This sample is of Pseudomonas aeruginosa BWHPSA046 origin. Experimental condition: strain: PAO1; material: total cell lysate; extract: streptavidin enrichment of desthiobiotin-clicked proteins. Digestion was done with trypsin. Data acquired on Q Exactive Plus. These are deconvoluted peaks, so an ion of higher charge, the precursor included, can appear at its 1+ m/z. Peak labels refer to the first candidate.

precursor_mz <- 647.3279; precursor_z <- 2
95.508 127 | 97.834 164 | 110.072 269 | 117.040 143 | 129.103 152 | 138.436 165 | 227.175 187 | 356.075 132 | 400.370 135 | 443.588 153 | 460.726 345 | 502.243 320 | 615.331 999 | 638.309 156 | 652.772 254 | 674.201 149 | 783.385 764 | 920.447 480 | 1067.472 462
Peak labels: 783.385 -> y9, 920.447 -> y10, 460.726 -> y10++, 1067.472 -> y11, 227.175 -> b2, 615.331 -> precursor-CH4SO++, 110.072 -> immonium H
Best candidate: ILM(ox)HGGGAHTAGR
Estimated confidence: 45%
Other candidates: IIM(ox)HGGGAHTAGR [45%]
Mass alone cannot separate the I and L versions.